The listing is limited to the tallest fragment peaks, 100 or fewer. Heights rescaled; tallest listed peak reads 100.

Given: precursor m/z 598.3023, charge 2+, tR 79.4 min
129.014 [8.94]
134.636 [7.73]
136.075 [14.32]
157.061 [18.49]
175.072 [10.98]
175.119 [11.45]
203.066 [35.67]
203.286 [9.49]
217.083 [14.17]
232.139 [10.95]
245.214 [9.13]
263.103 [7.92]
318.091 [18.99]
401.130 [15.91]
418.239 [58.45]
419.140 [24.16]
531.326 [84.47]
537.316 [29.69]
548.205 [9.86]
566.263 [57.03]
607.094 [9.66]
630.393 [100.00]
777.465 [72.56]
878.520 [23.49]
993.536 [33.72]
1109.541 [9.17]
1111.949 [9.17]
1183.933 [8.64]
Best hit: SDDTFVLSVGR
Assignment confidence: 99%
Could also be: none
Calculated monoisotopic mass: 1194.5881 Da | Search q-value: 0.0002 | Neutral mass: 1194.590 Da
Fragment assignments: 175.119: y1, 232.139: y2, 418.239: y4, 531.326: y5, 630.393: y6, 777.465: y7, 878.520: y8, 993.536: y9, 203.066: b2, 318.091: b3, 419.140: b4, 401.130: b4-H2O, 548.205: b5-H2O, 175.072: a2, 217.083: int. DT

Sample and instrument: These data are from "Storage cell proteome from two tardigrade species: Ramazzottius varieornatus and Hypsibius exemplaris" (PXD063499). The study covers Ramazzottius varieornatus and Hypsibius exemplaris. Recorded for this sample: material: storage cells; treatment: starved 48 h. Protein cleavage by trypsin. Acquisition details: instrument Orbitrap Exploris 480, fragmentation HCD.